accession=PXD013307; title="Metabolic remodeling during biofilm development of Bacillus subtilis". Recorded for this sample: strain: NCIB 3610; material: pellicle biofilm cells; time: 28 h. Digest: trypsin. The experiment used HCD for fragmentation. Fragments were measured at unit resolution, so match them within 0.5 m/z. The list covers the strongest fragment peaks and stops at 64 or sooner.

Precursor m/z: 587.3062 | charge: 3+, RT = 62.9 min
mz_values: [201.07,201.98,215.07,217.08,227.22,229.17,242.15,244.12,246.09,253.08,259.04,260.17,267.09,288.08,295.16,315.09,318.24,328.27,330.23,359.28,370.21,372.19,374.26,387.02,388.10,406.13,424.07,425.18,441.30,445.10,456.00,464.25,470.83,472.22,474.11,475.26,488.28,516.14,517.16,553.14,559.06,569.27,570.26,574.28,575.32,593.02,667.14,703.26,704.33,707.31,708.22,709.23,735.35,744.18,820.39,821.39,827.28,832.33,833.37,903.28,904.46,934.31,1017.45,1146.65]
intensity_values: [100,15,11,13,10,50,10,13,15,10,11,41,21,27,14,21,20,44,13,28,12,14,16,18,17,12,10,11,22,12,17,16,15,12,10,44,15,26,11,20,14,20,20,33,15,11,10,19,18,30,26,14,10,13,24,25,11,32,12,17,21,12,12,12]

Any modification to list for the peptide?
No, there is none to report.

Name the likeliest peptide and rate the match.
DITDAVELAEEVTNLK
Confidence: 0.99

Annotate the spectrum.
201.07 = a2 | 229.17 = b2 | 475.26 = y4 | 260.17 = y2 | 574.28 = y5 | 832.33 = y7 | 516.14 = b5 | 703.26 = y6 | 374.26 = y3 | 575.32 = y5 isotope | 744.18 = b7 | 330.23 = b3 | 833.37 = y7 isotope | 445.10 = b4 | 517.16 = b5 isotope | 242.15 = y2-H2O

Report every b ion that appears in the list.
b2, b3, b4, b5 and b7.

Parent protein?
Putative sigma L-dependent transcriptional regulator YqiR (yqiR, P54529), residues 217 to 232.

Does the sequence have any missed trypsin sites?
None present.

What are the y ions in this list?
y2, y3, y4, y5, y6 and y7.